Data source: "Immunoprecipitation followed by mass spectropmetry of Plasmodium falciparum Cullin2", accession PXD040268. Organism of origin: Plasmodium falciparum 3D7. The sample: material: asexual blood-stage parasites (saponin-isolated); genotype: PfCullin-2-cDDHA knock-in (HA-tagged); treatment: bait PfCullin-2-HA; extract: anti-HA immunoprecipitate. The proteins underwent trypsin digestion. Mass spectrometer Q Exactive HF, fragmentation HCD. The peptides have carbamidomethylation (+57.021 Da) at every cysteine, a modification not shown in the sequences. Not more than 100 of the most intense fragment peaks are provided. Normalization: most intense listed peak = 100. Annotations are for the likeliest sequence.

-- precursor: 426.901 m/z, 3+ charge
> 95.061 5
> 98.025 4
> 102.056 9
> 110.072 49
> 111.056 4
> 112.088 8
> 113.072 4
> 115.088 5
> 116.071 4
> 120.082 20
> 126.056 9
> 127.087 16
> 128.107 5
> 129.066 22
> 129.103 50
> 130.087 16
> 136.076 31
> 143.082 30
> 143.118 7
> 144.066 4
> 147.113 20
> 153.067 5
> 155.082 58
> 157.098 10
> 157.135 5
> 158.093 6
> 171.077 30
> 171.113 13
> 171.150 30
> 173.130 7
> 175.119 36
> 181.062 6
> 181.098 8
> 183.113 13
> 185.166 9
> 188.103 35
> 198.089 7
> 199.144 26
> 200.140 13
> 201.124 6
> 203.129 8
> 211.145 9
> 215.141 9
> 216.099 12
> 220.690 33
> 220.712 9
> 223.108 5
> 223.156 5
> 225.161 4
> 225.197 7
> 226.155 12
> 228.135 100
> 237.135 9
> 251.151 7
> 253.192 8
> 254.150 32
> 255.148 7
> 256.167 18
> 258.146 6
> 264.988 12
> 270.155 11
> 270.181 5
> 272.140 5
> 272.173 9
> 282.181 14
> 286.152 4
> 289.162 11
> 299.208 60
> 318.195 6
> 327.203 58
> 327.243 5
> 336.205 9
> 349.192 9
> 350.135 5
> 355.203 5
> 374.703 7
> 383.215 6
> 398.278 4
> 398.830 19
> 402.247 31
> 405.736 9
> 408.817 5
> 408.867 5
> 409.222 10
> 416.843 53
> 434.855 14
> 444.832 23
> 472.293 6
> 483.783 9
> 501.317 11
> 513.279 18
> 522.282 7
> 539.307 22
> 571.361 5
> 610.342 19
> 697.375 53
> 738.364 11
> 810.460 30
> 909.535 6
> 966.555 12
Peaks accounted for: 175.119 is y1 +R | 289.162 is y2 +N | 402.247 is y3 +I | 539.307 is y4 +H | 270.155 is y4++ | 610.342 is y5 +A | 697.375 is y6 +S | 349.192 is y6++ | 810.460 is y7 +L | 405.736 is y7++ | 909.535 is y8 +V | 966.555 is y9 +G | 483.783 is y9++ | 355.203 is y10+++ +P | 216.099 is b2 +NT | 158.093 is y1-NH3 | 522.282 is y4-NH3 | 198.089 is b2-H2O | 188.103 is a2 | 254.150 is internal PGV | 270.181 is internal GVL | 409.222 is internal LSAH | 110.072 is imm. H | 112.088 is imm. R-NH3
Sequences that fit:
  NTPGVLSAHINR: firm
Mods: none
Formula: C54H91N19O17
Share of listed intensity explained: 28%
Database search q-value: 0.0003
Source protein: Multidrug resistance protein 1 (PF3D7_0523000, Q7K6A5)
Protein's organism: Plasmodium falciparum
Observed mass: 1277.681 Da